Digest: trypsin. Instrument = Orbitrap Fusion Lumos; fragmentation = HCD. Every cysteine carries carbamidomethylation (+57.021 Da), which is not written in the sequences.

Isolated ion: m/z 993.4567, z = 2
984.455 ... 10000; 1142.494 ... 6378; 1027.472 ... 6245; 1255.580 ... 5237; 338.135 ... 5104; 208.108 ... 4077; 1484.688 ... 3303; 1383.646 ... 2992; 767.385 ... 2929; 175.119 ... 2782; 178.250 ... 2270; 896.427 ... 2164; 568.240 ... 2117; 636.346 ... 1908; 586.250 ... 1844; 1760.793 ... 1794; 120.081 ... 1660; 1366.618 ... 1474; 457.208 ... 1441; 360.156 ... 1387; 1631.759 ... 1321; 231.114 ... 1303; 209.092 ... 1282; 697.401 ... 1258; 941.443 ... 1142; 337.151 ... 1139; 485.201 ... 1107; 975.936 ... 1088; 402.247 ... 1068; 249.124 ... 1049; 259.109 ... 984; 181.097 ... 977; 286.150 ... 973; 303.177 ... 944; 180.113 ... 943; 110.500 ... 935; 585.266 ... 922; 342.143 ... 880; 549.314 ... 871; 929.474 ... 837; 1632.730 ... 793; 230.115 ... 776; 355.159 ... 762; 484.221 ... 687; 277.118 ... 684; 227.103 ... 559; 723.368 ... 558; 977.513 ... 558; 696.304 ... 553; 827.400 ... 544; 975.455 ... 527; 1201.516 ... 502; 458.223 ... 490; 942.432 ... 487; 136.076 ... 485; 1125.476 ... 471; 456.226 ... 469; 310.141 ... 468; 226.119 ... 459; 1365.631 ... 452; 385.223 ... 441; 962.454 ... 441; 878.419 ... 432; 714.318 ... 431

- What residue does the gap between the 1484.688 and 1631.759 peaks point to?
  The observed gap, 147.071, agrees with the residue mass of phenylalanine (F), 147.068.

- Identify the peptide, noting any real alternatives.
  QPEFTQLDMEMSFVQR, probability 99%

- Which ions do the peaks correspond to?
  [(120.081, "immonium F"), (175.119, "y1+"), (208.108, "b2-H2O+"), (209.092, "b2-NH3+"), (226.119, "b2+"), (227.103, "int(PE)"), (230.115, "int(TQ)"), (231.114, "int(FT-H2O)"), (249.124, "int(FT)"), (259.109, "int(EF-H2O)"), (277.118, "int(EF)"), (286.150, "y2-NH3+"), (303.177, "y2+"), (337.151, "b3-H2O+"), (338.135, "b3-NH3+"), (355.159, "b3+"), (360.156, "int(LDM)"), (385.223, "y3-NH3+"), (402.247, "y3+"), (458.223, "int(TQLD)"), (484.221, "b4-H2O+"), (485.201, "b4-NH3+"), (549.314, "y4+"), (585.266, "b5-H2O+"), (586.250, "b5-NH3+"), (636.346, "y5+"), (714.318, "b6-NH3+"), (767.385, "y6+"), (827.400, "b7-NH3+"), (878.419, "y7-H2O+"), (896.427, "y7+"), (941.443, "b8-H2O+"), (942.432, "b8-NH3+"), (984.455, "precursor-H2O++"), (1027.472, "y8+"), (1125.476, "y9-NH3+"), (1142.494, "y9+"), (1201.516, "b10-H2O+"), (1255.580, "y10+"), (1365.631, "y11-H2O+"), (1366.618, "y11-NH3+"), (1383.646, "y11+"), (1484.688, "y12+"), (1631.759, "y13+"), (1760.793, "y14+")]

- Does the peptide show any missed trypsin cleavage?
  There are none.

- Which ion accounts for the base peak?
  The ion precursor-H2O++ gives the peak at m/z 984.455; it corresponds to the whole peptide after loss of water.

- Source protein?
  Aspartate--tRNA(Asp/Asn) ligase (aspS, Q2RHW1), residues 238 to 253; the same sequence is also encoded elsewhere (other genes: 1).

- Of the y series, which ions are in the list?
  y1, y2, y3, y4, y5, y6, y7, y8, y9, y10, y11, y12, y13 and y14.